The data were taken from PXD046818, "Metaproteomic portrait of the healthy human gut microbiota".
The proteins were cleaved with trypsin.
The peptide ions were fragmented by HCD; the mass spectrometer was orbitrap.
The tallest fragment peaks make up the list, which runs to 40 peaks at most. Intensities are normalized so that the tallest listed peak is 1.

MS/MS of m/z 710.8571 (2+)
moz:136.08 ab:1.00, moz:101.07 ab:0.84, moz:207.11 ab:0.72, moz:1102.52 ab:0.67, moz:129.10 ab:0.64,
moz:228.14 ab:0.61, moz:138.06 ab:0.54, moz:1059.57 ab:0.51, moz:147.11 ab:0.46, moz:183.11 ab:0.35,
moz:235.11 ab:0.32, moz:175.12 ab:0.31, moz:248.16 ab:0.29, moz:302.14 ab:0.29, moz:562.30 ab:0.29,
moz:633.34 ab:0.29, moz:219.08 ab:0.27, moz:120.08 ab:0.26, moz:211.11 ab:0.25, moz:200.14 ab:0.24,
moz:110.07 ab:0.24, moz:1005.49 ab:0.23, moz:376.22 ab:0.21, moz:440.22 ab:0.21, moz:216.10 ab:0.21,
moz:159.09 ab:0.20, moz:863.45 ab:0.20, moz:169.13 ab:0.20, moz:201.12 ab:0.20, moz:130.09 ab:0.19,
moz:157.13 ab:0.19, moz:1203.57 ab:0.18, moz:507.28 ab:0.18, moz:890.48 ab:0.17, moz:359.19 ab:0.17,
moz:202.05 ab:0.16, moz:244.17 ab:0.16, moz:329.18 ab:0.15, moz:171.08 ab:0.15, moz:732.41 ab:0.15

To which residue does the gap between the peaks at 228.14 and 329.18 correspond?
The separation is 101.04, consistent with threonine (T) at residue mass 101.05.

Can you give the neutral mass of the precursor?
M = (m/z − 1.00728) × 2 = 1419.700 Da.

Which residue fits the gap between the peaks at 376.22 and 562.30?
Observed difference: 186.08. Matching residue: tryptophan (W). Residue mass: 186.08.

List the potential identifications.
LNTSDGTVAWQTK
ID confidence: 0.99
Close rivals: none in contention

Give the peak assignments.
147.11 (y1); 248.16 (y2); 376.22 (y3); 562.30 (y4); 633.34 (y5); 732.41 (y6); 890.48 (y8); 228.14 (b2); 329.18 (b3); 129.10 (y1-H2O); 130.09 (y1-NH3); 359.19 (y3-NH3); 211.11 (b2-NH3); 200.14 (a2); 101.07 (Q immonium); 159.09 (W immonium)

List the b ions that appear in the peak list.
b2 and b3.

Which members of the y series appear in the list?
y1, y2, y3, y4, y5, y6 and y8.